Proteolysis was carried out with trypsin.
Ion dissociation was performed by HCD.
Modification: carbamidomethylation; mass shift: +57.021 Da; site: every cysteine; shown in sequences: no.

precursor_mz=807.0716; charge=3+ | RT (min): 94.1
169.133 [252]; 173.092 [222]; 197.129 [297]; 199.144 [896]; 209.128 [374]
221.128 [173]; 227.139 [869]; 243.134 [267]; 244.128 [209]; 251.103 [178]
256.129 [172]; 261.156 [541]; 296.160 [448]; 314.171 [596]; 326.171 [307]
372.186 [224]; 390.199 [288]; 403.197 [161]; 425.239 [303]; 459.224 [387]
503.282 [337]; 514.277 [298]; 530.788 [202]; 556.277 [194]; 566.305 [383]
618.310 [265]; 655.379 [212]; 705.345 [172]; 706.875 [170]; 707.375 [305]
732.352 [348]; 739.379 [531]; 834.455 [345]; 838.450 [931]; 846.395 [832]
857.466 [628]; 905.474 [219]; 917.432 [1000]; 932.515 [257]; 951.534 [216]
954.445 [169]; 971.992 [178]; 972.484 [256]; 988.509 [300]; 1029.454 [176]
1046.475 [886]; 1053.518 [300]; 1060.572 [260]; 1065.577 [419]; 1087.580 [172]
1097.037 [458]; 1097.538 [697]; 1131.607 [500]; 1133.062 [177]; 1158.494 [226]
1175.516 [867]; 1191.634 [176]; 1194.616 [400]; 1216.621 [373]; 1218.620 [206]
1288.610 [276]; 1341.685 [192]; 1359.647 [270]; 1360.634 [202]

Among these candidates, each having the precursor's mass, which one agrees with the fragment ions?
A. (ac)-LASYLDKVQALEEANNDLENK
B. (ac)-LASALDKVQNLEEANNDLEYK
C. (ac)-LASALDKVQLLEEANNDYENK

A
Matched b and y ions by option: 23 for A, 4 for B and 6 for C.

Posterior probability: 0.99
Peak identities: 199.144: a2, 209.128: b2-H2O, 227.139: b2, 243.134: internal LE, 244.128: y2-NH3, 251.103: internal SY, 261.156: y2, 296.160: b3-H2O, 314.171: b3, 372.186: y3-H2O, 390.199: y3, 459.224: y8²⁺, 503.282: y4, 530.788: b9²⁺, 566.305: b10²⁺, 618.310: y5, 705.345: b6, 732.352: y6, 846.395: y7, 917.432: y8, 932.515: b8, 971.992: y17²⁺, 1029.454: y9-NH3, 1046.475: y9, 1053.518: y18²⁺, 1060.572: b9, 1097.037: y19²⁺, 1097.538: y19²⁺ M+1, 1131.607: b10, 1158.494: y10-NH3, 1175.516: y10, 1288.610: y11, 1359.647: y12